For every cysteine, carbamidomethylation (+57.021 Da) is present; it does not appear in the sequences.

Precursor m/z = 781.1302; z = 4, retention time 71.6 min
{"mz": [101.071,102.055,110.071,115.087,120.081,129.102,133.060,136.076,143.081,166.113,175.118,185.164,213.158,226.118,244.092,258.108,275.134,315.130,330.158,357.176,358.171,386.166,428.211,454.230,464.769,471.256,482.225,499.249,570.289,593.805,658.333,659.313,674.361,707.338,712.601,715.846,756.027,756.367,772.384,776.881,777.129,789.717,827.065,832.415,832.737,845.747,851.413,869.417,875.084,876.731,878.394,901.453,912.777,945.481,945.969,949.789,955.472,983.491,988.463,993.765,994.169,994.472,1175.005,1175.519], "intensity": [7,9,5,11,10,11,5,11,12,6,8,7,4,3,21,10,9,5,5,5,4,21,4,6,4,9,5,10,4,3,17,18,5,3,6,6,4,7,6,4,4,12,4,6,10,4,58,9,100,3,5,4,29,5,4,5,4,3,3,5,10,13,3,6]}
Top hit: AADQIAGQTFNDVGRFDEEEGVVNVERR
Confidence in the match: near certain
Chemical formula: C131H205N41O48; Calculated monoisotopic mass: 3120.4861 Da; Matched intensity: 72%; Bond coverage: 16 of 27; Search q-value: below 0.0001
Ion assignments: 101.071 Q immonium; 102.055 E immonium; 115.087 a2; 120.081 F immonium; 143.081 b2; 166.113 y2 2+; 175.118 y1; 244.092 int DQ; 258.108 b3; 315.130 int ADQ; 357.176 int DQI; 358.171 a4; 386.166 b4; 428.211 int ADQI; 464.769 y8 2+; 471.256 a5; 482.225 b5-NH3; 499.249 b5; 570.289 b6; 593.805 y10 2+; 658.333 y11 2+; 707.338 y12-NH3 2+; 715.846 y12 2+; 756.027 y19 3+; 756.367 y19 3+ iso1; 776.881 precursor-NH3 4+; 777.129 precursor-NH3 4+ iso1; 789.717 y20 3+; 832.415 y21 3+; 851.413 y22 3+; 875.084 y23 3+; 912.777 y24 3+; 945.481 y16 2+; 955.472 y25 3+; 994.472 y17-NH3 2+; 1175.519 b22 2+

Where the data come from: Sample conditions: material: tempeh; extract: SDS lysate, S-Trap tryptic peptides. enzyme=trypsin. The instrument was Orbitrap Exploris 480, and the fragmentation method was HCD.